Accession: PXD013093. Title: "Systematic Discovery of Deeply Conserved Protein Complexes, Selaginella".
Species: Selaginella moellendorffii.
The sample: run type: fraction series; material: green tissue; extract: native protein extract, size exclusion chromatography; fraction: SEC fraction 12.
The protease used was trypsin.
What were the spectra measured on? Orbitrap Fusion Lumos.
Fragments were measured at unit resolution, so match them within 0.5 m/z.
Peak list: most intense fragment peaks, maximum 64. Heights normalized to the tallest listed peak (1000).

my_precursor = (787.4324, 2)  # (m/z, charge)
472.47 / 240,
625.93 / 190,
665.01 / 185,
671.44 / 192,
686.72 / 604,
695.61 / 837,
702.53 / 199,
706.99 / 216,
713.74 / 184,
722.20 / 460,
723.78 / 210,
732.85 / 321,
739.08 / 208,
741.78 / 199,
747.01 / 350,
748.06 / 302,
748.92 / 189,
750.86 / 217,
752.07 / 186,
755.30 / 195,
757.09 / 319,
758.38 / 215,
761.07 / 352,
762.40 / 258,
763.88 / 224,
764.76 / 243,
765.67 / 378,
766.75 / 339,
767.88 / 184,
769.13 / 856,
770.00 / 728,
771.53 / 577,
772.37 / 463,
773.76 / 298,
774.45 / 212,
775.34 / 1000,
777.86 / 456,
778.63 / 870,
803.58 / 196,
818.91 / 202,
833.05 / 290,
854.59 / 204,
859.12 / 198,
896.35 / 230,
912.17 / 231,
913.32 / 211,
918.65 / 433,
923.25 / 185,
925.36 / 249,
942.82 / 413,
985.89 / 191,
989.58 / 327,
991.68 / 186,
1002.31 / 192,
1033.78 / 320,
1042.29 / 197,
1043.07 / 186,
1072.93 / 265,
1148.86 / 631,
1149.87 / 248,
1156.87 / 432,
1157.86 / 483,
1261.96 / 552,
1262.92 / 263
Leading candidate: ALQLDDDAFIALLR
Probability correct: 99%
Mods: none; Molecular formula: C71H116N18O22; Precursor mass error: -0.6 ppm; Intensity explained: 27%; Cleavages seen: 9 of 13; Measured neutral mass: 1572.850 Da; Residues whose order the peaks leave open: A1-L2, A11-R14
Ions assigned: 778.63: parent-H2O(2+), 695.61: y12(2+), 1148.86: y10, 771.53: b7, 1261.96: y11, 918.65: y8, 989.58: b9, 732.85: y6, 1033.78: y9, 1262.92: y11 13C, 1149.87: y10 13C, 472.47: y4, 803.58: y7